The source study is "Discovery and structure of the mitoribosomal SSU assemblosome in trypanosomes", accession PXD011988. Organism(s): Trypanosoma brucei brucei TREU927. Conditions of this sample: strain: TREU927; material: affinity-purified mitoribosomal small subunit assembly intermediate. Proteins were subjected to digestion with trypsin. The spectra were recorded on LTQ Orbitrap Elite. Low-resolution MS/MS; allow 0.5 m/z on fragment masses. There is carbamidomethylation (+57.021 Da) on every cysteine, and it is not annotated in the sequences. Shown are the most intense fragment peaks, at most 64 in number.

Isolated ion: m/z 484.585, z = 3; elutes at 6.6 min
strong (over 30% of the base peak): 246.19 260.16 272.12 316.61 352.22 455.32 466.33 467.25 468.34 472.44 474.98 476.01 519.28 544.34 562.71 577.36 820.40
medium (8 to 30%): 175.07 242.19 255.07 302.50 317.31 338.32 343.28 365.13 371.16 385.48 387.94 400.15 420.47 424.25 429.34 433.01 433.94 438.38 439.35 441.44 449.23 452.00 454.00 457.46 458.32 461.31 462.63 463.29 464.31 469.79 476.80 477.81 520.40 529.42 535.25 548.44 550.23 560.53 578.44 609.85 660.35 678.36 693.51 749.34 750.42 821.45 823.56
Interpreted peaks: 365.13 = y3 +MSK; 577.36 = y5 +PD; 678.36 = y6 +T; 749.34 = y7 +A; 820.40 = y8 +A; 467.25 = y9^2 +L; 519.28 = b4; 260.16 = b4^2; 316.61 = b5^2 +L; 352.22 = b6^2 +A; 387.94 = b7^2 +A; 438.38 = b8^2 +T; 544.34 = b10^2 +PD; 609.85 = b11^2 +M; 520.40 = b4 13C; 578.44 = y5 13C; 750.42 = y7 13C; 821.45 = y8 13C
Putative peptide: RQPHLAATPDMSK, high, 99%
Modifications: none
Chemical formula: C61H102N20O19S
Calculated monoisotopic mass: 1450.7351 Da
Cleavages seen: 7 of 12
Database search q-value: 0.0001
From protein: Pentacotripeptide-repeat region of PRORP domain-containing protein (Tb11.02.5120, Q384U4)
Protein positions: 122-134
Taxon: Trypanosoma brucei
Neutral mass: 1450.733 Da